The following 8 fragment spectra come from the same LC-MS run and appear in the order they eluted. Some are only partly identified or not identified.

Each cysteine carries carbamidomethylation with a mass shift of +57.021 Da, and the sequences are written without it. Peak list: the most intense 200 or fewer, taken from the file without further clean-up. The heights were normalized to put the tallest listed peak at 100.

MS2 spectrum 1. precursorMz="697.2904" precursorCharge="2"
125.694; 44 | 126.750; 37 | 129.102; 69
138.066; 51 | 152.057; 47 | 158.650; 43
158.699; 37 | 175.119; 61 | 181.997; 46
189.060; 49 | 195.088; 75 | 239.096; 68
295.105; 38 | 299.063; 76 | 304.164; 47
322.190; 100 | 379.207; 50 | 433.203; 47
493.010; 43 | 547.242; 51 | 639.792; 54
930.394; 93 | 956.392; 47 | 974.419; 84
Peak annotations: y1 +R at 175.119, y2 +E at 304.164, y3 +E at 433.203, b3 +ALH at 322.190, b4 +G at 379.207, y9-H3PO4 at 974.419
Top candidate: ALHGAQTS(ph)DEER
Confidence: 0.50
Runners-up: ALHGAQT(ph)SDEER - 0.40
Too few site-determining ions to place the modification firmly.
Organism: Mus musculus | Neutral mass: 1392.566 Da

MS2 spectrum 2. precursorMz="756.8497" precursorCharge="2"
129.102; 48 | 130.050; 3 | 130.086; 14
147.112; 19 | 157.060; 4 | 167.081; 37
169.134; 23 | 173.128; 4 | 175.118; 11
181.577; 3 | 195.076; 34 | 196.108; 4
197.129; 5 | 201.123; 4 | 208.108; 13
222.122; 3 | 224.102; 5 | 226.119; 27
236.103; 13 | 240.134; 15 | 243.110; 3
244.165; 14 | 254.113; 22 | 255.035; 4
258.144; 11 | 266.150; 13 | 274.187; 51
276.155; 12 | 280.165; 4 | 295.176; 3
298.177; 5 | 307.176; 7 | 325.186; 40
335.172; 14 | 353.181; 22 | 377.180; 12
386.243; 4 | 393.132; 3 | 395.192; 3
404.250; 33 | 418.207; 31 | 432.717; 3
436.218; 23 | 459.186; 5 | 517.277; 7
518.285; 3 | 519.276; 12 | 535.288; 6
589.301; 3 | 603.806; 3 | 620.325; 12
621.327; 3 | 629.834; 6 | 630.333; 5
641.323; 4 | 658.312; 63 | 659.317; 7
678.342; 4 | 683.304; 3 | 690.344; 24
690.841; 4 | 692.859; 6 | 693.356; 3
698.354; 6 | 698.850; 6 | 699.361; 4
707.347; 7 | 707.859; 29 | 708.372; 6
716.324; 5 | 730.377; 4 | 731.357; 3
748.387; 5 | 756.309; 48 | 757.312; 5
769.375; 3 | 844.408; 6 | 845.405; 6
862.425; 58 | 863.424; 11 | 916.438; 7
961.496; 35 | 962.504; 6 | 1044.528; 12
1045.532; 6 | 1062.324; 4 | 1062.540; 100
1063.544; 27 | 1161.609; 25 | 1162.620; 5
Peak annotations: y1 +K at 147.112, y2 +E at 276.155, y3 +K at 404.250, y4 +D at 519.276, y5 +T at 620.325, y6 +Q at 748.387, y7 +N at 862.425, y8 +V at 961.496, y9 +T at 1062.540, y10 +V at 1161.609, y11++ +P at 629.834, b2 +SS(ph) at 255.035, y1-H2O at 129.102, y1-NH3 at 130.086, y2-H2O at 258.144, y3-H2O at 386.243, y6-H2O at 730.377, y6-NH3 at 731.357, y7-H2O at 844.408, y7-NH3 at 845.405, y9-H2O at 1044.528, b2-H3PO4 at 157.060, b3-H3PO4 at 254.113, b4-H3PO4 at 353.181, parent-H3PO4++ at 707.859, int. PV-CO at 169.134, int. VT-CO at 173.128, int. PV at 197.129, int. VT at 201.123, int. NQ at 243.110, int. PVT-H2O at 280.165, int. PVT at 298.177, int. NQTD at 459.186, y5 isotope at 621.327, y11++ isotope at 630.333, y7 isotope at 863.424, y8 isotope at 962.504, y9-H2O isotope at 1045.532, y9 isotope at 1063.544, y10 isotope at 1162.620
Top candidate: SS(ph)PVTVNQTDKEK
Confidence: 0.90
Runners-up: S(ph)SPVTVNQTDKEK - 0.10
Too few site-determining ions to place the modification firmly.
Formula: C59H102N17O27P | Mass error: -1.3 ppm | Share of listed intensity explained: 50% | Bonds covered: 11 of 12 | Organism: Mus musculus | Neutral mass: 1511.685 Da | Residues the ladder does not order: S1-S2

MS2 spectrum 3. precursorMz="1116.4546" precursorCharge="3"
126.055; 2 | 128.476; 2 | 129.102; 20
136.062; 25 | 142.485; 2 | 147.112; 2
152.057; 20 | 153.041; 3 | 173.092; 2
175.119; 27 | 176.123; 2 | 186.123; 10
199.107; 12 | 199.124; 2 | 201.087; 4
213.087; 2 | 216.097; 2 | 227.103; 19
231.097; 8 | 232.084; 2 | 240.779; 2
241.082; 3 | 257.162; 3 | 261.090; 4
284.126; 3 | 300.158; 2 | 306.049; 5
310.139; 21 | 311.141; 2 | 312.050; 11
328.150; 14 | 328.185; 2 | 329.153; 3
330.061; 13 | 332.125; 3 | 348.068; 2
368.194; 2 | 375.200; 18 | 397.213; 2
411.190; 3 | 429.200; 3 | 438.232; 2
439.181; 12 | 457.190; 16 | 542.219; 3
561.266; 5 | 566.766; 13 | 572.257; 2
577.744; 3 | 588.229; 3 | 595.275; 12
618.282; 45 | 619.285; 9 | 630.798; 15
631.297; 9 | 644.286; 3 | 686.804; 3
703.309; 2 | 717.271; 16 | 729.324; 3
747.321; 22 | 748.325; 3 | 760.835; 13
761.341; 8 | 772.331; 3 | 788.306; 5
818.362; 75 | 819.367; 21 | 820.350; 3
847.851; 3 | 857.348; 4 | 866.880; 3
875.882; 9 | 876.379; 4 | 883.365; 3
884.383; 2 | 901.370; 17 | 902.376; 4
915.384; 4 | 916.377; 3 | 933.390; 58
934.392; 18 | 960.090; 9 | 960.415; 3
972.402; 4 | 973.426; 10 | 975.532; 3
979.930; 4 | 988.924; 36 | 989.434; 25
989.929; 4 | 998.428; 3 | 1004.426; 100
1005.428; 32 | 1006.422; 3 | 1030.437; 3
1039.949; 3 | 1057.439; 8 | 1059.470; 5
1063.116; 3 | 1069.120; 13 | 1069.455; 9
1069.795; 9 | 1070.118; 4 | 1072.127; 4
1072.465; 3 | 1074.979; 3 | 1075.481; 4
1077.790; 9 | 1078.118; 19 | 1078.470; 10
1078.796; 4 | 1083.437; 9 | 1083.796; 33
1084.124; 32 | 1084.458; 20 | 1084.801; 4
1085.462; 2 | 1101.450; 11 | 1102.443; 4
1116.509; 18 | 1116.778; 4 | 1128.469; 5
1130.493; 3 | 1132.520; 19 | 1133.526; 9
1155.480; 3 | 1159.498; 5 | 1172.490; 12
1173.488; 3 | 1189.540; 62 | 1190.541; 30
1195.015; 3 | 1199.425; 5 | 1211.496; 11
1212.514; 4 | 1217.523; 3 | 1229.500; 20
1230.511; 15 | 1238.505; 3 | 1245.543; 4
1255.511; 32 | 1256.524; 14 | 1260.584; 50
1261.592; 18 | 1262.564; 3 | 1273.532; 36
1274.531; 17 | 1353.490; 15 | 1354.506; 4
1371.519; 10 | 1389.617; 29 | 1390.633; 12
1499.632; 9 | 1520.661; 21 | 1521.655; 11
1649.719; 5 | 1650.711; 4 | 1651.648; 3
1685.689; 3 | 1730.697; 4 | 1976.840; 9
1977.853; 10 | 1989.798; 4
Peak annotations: y1 +R at 175.119, y3 +AE at 375.200, y5 +GE at 561.266, y6 +G at 618.282, y7 +E at 747.321, y8 +A at 818.362, y9 +D at 933.390, y10 +A at 1004.426, y11 +K at 1132.520, y11++ at 566.766, y12 +G at 1189.540, y12++ at 595.275, y13 +A at 1260.584, y13++ at 630.798, y14 +E at 1389.617, y15 +M at 1520.661, y15++ at 760.835, y16 +E at 1649.719, y17++ +T at 875.882, y19 +PE at 1976.840, y19++ at 988.924, y21++ +AT at 1074.979, b10 at 1199.425, b12 +AT at 1371.519, y7-H2O at 729.324, y9-H2O at 915.384, y14-NH3++ at 686.804, y17-H2O++ at 866.880, y19-H2O++ at 979.930, y20-H2O++ at 1030.437, y22-H2O++ at 1130.493, b7-H3PO4 at 772.331, b8-H3PO4 at 901.370, b9-H3PO4 at 972.402, b10-H3PO4 at 1101.450, b12-H3PO4 at 1273.532, b12-H2O at 1353.490, b14-H3PO4 at 1499.632, b18-H3PO4 at 1989.798, parent-H3PO4+++ at 1083.796, int. AT at 173.092, int. GK at 186.123, int. TP at 199.107, int. EA at 201.087, int. ET-H2O at 213.087, int. PE at 227.103, int. ET at 231.097, int. AGK at 257.162, int. EM at 261.090, int. TPE-H2O at 310.139, int. TPE at 328.150, int. MEA at 332.125, int. TPET at 429.200, int. PETE at 457.190, int. PETEM at 588.229, int. PETEME at 717.271, y1 isotope at 176.123, int. TPE-H2O isotope at 311.141, int. TPE isotope at 329.153, y6 isotope at 619.285, y13++ isotope at 631.297, y7 isotope at 748.325, y15++ isotope at 761.341, y8 isotope at 819.367, y17++ isotope at 876.379, b8-H3PO4 isotope at 902.376, y9 isotope at 934.392, y19++ isotope at 989.434, y19++ 2nd isotope at 989.929, y10 isotope at 1005.428, y21++ isotope at 1075.481, parent-H3PO4+++ isotope at 1084.124, parent-H3PO4+++ 2nd isotope at 1084.458, parent-H3PO4+++ 3rd isotope at 1084.801, b10-H3PO4 isotope at 1102.443, y11 isotope at 1133.526, y12 isotope at 1190.541, y13 isotope at 1261.592, b12-H3PO4 isotope at 1274.531, y15 isotope at 1521.655, y16 isotope at 1650.711, y19 isotope at 1977.853
Top candidate: S(ph)TSDNREEAEATPETEMEAGKADAEGGEAER
Confidence: 0.40
Runners-up: STS(ph)DNREEAEATPETEMEAGKADAEGGEAER - 0.35; ST(ph)SDNREEAEATPETEMEAGKADAEGGEAER - 0.20
Too few site-determining ions to place the modification firmly.
Organism: Mus musculus | Neutral mass: 3346.342 Da

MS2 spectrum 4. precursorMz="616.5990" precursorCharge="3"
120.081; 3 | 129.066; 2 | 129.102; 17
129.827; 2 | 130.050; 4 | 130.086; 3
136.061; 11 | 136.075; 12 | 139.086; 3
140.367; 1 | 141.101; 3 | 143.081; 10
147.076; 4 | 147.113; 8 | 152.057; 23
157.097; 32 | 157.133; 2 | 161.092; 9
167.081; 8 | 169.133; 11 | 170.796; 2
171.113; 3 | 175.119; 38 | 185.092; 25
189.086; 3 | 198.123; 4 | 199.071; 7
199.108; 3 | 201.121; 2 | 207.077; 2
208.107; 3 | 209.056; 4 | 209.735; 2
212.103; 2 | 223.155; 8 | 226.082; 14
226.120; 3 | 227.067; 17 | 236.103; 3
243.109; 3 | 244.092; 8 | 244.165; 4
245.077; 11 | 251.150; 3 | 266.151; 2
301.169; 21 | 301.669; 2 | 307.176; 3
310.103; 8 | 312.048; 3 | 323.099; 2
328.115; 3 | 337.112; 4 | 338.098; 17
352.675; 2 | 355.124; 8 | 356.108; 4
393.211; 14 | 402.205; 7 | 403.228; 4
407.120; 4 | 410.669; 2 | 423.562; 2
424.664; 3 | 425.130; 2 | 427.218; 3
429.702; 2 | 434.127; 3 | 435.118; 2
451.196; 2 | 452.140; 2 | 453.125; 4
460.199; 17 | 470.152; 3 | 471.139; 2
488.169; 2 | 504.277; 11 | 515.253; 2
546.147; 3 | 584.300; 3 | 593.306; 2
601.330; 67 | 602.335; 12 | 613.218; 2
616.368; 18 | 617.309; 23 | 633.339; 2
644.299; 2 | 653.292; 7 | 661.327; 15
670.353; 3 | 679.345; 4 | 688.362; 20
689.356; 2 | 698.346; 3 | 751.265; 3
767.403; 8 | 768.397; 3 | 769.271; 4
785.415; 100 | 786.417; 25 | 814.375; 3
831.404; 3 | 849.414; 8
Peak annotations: y1 +R at 175.119, y3 +LD at 403.228, y4 +T at 504.277, y5 +P at 601.330, y5++ at 301.169, y6 +S at 688.362, y7 +P at 785.415, y7++ at 393.211, b2 +TS at 189.086, b5 +S(ph)KE at 613.218, b7++ +SS(ph) at 434.127, y5-NH3 at 584.300, y6-H2O at 670.353, y7-H2O at 767.403, b7-H3PO4 at 769.271, a2 at 161.092, int. PS-CO at 157.097, int. PS-H2O at 167.081, int. PT-CO at 171.113, int. PS at 185.092, int. PT at 199.108, int. PTLD at 427.218, y5++ isotope at 301.669, y5 isotope at 602.335, y7 isotope at 786.417
Top candidate: TSS(ph)KESS(ph)PVPSPTLDR
Confidence: 0.45
Runners-up: TSSKES(ph)S(ph)PVPSPTLDR - 0.25; TSS(ph)KES(ph)SPVPSPTLDR - 0.10; TS(ph)SKESS(ph)PVPSPTLDR - 0.10
Too few site-determining ions to place the modification firmly.
Organism: Mus musculus | Neutral mass: 1846.775 Da

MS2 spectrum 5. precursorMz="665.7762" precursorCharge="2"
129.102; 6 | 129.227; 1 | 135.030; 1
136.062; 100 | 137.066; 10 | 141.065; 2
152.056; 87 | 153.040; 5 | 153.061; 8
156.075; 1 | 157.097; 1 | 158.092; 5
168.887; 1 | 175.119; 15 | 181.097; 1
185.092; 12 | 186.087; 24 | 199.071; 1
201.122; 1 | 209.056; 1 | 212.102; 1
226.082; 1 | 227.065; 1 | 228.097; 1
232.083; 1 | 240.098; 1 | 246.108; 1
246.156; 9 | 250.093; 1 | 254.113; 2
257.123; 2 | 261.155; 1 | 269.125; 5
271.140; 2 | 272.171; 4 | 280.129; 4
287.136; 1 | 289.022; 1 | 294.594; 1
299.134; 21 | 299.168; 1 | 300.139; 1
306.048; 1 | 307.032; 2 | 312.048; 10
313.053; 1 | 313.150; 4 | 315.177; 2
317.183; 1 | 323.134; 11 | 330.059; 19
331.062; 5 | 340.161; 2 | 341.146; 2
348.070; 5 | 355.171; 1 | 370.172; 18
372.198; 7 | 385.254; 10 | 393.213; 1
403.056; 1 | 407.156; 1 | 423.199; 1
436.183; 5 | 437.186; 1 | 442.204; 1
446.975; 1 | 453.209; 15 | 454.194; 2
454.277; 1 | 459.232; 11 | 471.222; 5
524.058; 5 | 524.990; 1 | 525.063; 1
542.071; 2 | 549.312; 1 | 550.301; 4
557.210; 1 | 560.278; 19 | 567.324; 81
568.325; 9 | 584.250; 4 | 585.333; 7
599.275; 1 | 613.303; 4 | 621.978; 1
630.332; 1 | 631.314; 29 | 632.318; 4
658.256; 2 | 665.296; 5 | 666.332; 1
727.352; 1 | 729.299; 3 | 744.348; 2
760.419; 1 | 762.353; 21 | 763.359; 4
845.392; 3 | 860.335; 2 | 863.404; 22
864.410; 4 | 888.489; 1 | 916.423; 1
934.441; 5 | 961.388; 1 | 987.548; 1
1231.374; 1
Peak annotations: y1 +R at 175.119, y2 +A at 246.156, y5 +SGS(ph) at 557.210, y6 +T at 658.256, y7 +A at 729.299, y8 +M at 860.335, y9 +T at 961.388, b2 +(ac)-AA at 185.092, b3 +N at 299.134, b4 +A at 370.172, b5 +T at 471.222, y1-NH3 at 158.092, y3-H3PO4 at 315.177, y4-H3PO4 at 372.198, y5-H3PO4 at 459.232, y6-H3PO4 at 560.278, y7-H3PO4 at 631.314, y8-H3PO4 at 762.353, y9-H3PO4 at 863.404, y10-H3PO4 at 934.441, b5-H2O at 453.209, b5-NH3 at 454.194, b6-H2O at 584.250, a2 at 157.097, a3 at 271.140, int. TSG-H2O at 228.097, int. TSG at 246.108, int. ANA at 257.123, int. NAT-H2O at 269.125, int. NAT at 287.136, b3 isotope at 300.139, y7-H3PO4 isotope at 632.318, y8-H3PO4 isotope at 763.359, y9-H3PO4 isotope at 864.410
Top candidate: (ac)-AANATMATSGS(ph)AR
Confidence: 0.85
Runners-up: (ac)-AANATMATS(ph)GSAR - 0.10
Too few site-determining ions to place the modification firmly.
Formula: C48H84N17O23PS | Mass error: -0.4 ppm | Share of listed intensity explained: 34% | Bonds covered: 9 of 12 | Organism: Mus musculus | Neutral mass: 1329.538 Da | Residues the ladder does not order: A1-A2, S9-S11

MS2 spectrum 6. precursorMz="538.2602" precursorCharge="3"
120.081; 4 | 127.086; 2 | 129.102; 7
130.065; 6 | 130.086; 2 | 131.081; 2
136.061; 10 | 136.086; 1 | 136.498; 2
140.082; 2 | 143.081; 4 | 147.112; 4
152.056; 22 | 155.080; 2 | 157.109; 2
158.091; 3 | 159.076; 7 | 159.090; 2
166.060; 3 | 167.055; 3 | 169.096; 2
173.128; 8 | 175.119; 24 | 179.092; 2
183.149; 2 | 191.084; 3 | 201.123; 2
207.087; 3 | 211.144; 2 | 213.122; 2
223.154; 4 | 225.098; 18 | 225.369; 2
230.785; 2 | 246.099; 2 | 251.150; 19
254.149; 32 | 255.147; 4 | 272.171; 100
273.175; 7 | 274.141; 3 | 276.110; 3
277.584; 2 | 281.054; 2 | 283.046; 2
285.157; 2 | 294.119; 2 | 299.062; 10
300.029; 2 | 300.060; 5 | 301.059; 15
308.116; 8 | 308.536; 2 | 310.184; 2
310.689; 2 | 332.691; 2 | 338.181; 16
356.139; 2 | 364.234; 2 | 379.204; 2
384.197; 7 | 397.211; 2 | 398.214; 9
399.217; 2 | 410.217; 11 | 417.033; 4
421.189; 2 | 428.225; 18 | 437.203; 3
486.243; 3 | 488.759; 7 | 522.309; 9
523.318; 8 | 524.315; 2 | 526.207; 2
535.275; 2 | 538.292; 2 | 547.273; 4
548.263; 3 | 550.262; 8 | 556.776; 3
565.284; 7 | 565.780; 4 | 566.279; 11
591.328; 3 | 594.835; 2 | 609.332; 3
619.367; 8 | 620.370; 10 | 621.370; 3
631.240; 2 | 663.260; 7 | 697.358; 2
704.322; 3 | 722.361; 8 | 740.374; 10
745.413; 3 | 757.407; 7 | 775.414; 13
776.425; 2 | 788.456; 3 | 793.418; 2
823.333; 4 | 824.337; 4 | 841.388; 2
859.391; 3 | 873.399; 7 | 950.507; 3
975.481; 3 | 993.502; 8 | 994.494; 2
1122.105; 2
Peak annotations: y1 +R at 175.119, y2 +P at 272.171, y4 +SS(ph) at 526.207, y5 +H at 663.260, y7 +PL at 873.399, y7++ at 437.203, b2 +AS at 159.076, b5 +LLH at 522.309, b6 +S at 609.332, b7 +M at 740.374, b9 +PL at 950.507, y1-H2O at 157.109, y1-NH3 at 158.091, y2-NH3 at 255.147, y4-H3PO4 at 428.225, y5-H3PO4 at 565.284, y7-H3PO4 at 775.414, y9-H3PO4 at 993.502, b3-H2O at 254.149, b6-H2O at 591.328, b7-H2O at 722.361, b8-H2O++ at 410.217, b10-H2O++ at 535.275, a2 at 131.081, int. SL-CO at 173.128, int. PL-CO at 183.149, int. SL at 201.123, int. HS-H2O at 207.087, int. PL at 211.144, int. LH-CO at 223.154, int. HS at 225.098, int. LH at 251.150, int. LHS at 338.181, int. HSM at 356.139, int. LLH at 364.234, y2 isotope at 273.175
Top candidate: ASLLHSMPLHSS(ph)PR
Confidence: 0.90
Runners-up: ASLLHSMPLHS(ph)SPR - 0.05
Too few site-determining ions to place the modification firmly.
Formula: C66H110N21O22PS | Mass error: -0.3 ppm | Share of listed intensity explained: 56% | Bonds covered: 8 of 13 | Organism: Mus musculus | Neutral mass: 1611.759 Da | Residues the ladder does not order: A1-S2, L3-H5, P8-L9, S11-S12

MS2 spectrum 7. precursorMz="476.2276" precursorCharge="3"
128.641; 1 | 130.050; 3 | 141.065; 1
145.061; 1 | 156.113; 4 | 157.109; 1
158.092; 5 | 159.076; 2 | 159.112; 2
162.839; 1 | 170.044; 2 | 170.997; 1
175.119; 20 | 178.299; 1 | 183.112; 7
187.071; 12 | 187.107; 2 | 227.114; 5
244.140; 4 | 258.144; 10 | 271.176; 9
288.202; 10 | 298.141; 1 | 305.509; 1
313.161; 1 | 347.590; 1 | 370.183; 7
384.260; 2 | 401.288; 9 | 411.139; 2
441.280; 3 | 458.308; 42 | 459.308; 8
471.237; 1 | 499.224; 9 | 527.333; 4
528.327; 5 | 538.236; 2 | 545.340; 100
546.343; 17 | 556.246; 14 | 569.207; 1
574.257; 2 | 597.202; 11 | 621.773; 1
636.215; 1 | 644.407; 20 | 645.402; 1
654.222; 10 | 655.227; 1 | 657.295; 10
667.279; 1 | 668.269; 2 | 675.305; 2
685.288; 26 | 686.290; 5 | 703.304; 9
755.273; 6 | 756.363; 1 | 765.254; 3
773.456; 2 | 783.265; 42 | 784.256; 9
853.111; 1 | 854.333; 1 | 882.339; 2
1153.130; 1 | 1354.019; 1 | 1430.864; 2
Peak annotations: y1 +R at 175.119, y2 +L at 288.202, y3 +L at 401.288, y4 +G at 458.308, y5 +S at 545.340, y6 +V at 644.407, y7 +E at 773.456, b2 +SR at 244.140, b3 +S(ph) at 411.139, b5 +GE at 597.202, b6 +G at 654.222, b7 +E at 783.265, b8 +V at 882.339, y1-H2O at 157.109, y1-NH3 at 158.092, y2-NH3 at 271.176, y3-NH3 at 384.260, y4-NH3 at 441.280, y5-H2O at 527.333, b2-NH3 at 227.114, b3-H3PO4 at 313.161, b4-H3PO4 at 370.183, b5-H3PO4 at 499.224, b6-H3PO4 at 556.246, b6-H2O at 636.215, b7-H3PO4 at 685.288, b7-H2O at 765.254, a5 at 569.207, a7 at 755.273, int. SG at 145.061, int. GE-CO at 159.076, int. VS-CO at 159.112, int. GE at 187.071, int. VS at 187.107, int. SGL at 258.144, y4 isotope at 459.308, y5 isotope at 546.343, b6 isotope at 655.227, b7-H3PO4 isotope at 686.290
Top candidate: SRS(ph)GEGEVSGLLR
Confidence: 0.99
Formula: C54H96N19O24P | Mass error: -0.2 ppm | Share of listed intensity explained: 85% | Bonds covered: 10 of 12 | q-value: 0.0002 | Organism: Mus musculus | Neutral mass: 1425.661 Da | Residues the ladder does not order: S1-R2, G4-E5

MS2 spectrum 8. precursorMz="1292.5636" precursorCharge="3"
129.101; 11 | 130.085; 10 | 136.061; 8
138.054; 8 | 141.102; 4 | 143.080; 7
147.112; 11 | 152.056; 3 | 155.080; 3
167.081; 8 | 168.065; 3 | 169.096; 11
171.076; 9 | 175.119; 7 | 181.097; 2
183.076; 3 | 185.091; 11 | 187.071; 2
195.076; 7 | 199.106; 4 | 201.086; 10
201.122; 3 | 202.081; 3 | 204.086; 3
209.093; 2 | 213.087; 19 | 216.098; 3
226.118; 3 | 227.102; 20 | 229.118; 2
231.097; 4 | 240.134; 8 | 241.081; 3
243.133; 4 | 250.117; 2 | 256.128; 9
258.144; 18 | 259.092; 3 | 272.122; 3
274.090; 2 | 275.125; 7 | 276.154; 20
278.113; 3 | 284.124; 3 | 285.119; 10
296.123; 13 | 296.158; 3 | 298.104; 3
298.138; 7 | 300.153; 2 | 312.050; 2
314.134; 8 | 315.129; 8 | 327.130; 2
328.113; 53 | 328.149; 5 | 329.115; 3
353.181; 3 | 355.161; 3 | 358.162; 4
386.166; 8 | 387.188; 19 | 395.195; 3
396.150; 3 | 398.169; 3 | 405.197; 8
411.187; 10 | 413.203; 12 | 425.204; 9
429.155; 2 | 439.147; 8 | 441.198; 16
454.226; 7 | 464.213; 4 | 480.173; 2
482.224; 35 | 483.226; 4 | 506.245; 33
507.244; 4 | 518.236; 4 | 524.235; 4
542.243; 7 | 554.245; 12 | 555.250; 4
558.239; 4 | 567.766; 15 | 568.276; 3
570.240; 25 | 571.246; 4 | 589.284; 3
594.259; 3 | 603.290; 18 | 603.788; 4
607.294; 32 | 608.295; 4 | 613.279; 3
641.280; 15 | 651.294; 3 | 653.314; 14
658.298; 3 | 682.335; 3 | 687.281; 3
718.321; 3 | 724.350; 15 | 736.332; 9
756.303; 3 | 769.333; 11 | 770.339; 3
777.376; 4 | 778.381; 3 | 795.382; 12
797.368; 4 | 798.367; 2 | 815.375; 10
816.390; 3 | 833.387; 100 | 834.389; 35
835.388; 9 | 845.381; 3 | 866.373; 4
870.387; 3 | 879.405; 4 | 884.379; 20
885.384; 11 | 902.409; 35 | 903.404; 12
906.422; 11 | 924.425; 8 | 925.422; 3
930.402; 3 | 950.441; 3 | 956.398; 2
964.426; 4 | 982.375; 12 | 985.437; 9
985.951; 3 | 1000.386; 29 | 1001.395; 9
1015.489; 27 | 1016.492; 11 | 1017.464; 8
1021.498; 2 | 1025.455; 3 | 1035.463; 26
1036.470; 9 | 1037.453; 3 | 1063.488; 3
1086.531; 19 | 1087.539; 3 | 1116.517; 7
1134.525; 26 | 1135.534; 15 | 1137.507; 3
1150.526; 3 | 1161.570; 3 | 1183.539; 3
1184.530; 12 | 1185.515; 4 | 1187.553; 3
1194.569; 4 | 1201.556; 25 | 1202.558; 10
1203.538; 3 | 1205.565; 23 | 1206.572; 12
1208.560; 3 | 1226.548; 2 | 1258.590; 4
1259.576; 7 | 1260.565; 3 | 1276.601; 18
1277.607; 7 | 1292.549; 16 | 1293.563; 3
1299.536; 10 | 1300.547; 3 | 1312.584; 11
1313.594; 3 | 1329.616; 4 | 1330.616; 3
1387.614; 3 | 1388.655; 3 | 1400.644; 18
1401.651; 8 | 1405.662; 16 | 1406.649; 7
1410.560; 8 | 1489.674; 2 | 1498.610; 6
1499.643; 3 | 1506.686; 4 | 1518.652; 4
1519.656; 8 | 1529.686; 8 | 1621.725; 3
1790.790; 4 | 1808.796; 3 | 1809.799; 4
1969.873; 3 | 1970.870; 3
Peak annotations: y1 +K at 147.112, y2 +E at 276.154, y3 +E at 405.197, y4 +T at 506.245, y5 +T at 607.294, y6 +E at 736.332, y7 +P at 833.387, y8 +S(ph) at 1000.386, y11 +DAL at 1299.536, y13 +AQ at 1498.610, b2 +AP at 169.096, b3 +S at 256.128, b4 +P at 353.181, b5 +E at 482.224, b8 +PPT at 777.376, b9 +E at 906.422, b10 +E at 1035.463, b11 +V at 1134.525, b12 +A at 1205.565, b13 +A at 1276.601, b14 +E at 1405.662, b15 +T at 1506.686, b18 +NST at 1808.796, y1-H2O at 129.101, y1-NH3 at 130.085, y2-H2O at 258.144, y3-H2O at 387.188, y5-H2O at 589.284, y6-H2O at 718.321, y7-H2O at 815.375, y8-H3PO4 at 902.409, y8-H2O at 982.375, y9-H3PO4 at 1015.489, y10-H3PO4 at 1086.531, y11-H3PO4 at 1201.556, y12-H3PO4 at 1329.616, y12-NH3 at 1410.560, y13-H3PO4 at 1400.644, y14-H3PO4 at 1529.686, y16-H3PO4++ at 879.405, y18-H3PO4 at 1969.873, y18-H3PO4++ at 985.437, b5-H2O at 464.213, b10-H2O at 1017.464, b11-H2O at 1116.517, b12-H2O at 1187.553, b13-H2O at 1258.590, b14-H2O at 1387.614, b18-H2O at 1790.790, a2 at 141.102, a5 at 454.226, int. AA at 143.080, int. PS-H2O at 167.081, int. PT-H2O at 181.097, int. AE-H2O at 183.076, int. PS at 185.091, int. DA at 187.071, int. PT at 199.106, int. AE at 201.086, int. EV-CO at 201.122, int. NS at 202.081, int. PE-H2O at 209.093, int. PD at 213.087, int. TN at 216.098, int. PE at 227.102, int. EV at 229.118, int. TE at 231.097, int. EE-H2O at 241.081, int. LE at 243.133, int. EE at 259.092, int. AAE at 272.122, int. SPE-H2O at 296.123, int. PPT at 296.158, int. EVA at 300.153, int. SPE at 314.134, int. AQD at 315.129, int. PDD at 328.113, int. PTE at 328.149, int. EEV at 358.162, int. AQDA at 386.166, int. PSPE at 411.187, int. EPPT at 425.204, int. PDDL at 441.198, int. PPTEE at 554.245, int. PETTE at 558.239, int. PDDLE at 570.240, int. PDDLEA at 641.280, int. PEPPTE at 651.294, int. PPTEEV at 653.314, int. PETTEE at 687.281, int. PDD isotope at 329.115, b5 isotope at 483.226, y4 isotope at 507.244, int. PPTEE isotope at 555.250, int. PDDLE isotope at 571.246, y5 isotope at 608.295, b8 isotope at 778.381, y7 isotope at 834.389, y7 2nd isotope at 835.388, y8 isotope at 1001.395, y9-H3PO4 isotope at 1016.492, b10 isotope at 1036.470, y10-H3PO4 isotope at 1087.539, b11 isotope at 1135.534, y11-H3PO4 isotope at 1202.558, b12 isotope at 1206.572, b13 isotope at 1277.607, y11 isotope at 1300.547, y12-H3PO4 isotope at 1330.616, y13-H3PO4 isotope at 1401.651, b18 isotope at 1809.799, y18-H3PO4 isotope at 1970.870
Top candidate: APSPEPPTEEVAAETNSTPDDLEAQDALS(ph)PETTEEK
Confidence: 0.99
Formula: C158H248N39O72P | Mass error: +0.2 ppm | Share of listed intensity explained: 73% | Bonds covered: 23 of 35 | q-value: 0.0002 | Organism: Mus musculus | Neutral mass: 3874.669 Da | Residues the ladder does not order: A1-P2, P6-T8, N16-T18, P19-E23, A24-Q25, D26-L28

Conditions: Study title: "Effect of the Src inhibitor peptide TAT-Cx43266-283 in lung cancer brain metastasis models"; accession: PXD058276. The sample under study is from Mus musculus. Lysis in 8 M urea/HEPES with phosphatase inhibitors, reduction with DTT, alkylation with iodoacetamide, immobilized trypsin digestion, AssayMAP Bravo desalting and TiO2 phosphopeptide enrichment; LC-MS/MS on a Q Exactive. Sample details: extract: phosphopeptides (titanium dioxide enrichment). Digestion: trypsin. What were the spectra measured on? Q Exactive.